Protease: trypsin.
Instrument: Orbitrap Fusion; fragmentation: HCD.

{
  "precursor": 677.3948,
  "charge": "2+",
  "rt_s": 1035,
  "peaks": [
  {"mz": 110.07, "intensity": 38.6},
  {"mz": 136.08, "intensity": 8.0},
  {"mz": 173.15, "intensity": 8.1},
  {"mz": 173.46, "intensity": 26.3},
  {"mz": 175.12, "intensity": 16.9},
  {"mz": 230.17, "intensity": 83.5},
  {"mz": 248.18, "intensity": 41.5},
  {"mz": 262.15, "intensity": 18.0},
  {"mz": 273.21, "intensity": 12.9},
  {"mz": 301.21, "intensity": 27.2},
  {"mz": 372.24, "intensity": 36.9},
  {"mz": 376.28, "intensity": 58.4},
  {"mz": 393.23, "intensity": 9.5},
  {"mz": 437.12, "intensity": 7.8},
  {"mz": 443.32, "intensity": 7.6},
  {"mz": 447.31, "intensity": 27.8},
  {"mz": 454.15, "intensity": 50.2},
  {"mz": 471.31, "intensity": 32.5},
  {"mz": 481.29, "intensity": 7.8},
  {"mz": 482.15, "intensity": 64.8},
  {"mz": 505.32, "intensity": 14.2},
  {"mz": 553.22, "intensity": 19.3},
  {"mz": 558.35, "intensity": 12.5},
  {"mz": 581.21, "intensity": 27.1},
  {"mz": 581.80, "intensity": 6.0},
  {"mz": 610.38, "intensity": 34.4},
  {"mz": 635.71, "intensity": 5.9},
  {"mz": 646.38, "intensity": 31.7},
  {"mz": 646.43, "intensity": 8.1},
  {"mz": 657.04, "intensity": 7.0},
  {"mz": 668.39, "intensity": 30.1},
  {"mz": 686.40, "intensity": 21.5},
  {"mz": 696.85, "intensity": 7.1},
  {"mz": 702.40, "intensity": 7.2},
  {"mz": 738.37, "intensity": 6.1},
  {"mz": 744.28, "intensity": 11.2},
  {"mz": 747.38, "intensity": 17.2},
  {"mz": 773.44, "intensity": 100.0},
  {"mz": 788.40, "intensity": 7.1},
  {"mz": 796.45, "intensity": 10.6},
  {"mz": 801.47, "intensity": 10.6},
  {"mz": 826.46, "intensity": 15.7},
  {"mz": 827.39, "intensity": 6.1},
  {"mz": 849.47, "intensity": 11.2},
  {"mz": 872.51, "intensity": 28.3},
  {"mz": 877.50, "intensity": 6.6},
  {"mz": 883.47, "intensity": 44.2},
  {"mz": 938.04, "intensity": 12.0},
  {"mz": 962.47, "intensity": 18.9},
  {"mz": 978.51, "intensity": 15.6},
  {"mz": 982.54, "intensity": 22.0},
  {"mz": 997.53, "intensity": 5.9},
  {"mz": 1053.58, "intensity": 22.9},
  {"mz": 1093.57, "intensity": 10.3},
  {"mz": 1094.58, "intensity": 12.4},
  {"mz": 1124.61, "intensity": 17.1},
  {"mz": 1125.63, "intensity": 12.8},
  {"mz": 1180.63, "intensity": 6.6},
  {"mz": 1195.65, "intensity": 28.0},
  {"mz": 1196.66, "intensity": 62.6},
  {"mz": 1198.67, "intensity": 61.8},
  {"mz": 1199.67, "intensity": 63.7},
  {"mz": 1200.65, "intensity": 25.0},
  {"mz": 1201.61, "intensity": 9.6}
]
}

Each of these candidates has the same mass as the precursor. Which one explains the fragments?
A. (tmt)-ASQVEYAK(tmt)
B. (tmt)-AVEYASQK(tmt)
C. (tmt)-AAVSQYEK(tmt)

Choose C, (tmt)-AAVSQYEK(tmt).

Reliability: confident
Annotated peaks: 136.08 imm Y, 230.17 tag ion, 273.21 a1, 301.21 b1, 372.24 b2, 376.28 y1, 443.32 a3, 471.31 b3, 505.32 y2, 558.35 b4, 668.39 y3, 686.40 b5, 796.45 y4, 849.47 b6, 883.47 y5, 978.51 b7, 982.54 y6, 1053.58 y7
Looks chimeric with: (tmt)-GLQSSVYESR/2 at m/z 677.86, with 175.12 y1, 262.15 y2, 702.40 b5, 801.47 b6, 827.39 y7, 1093.57 b8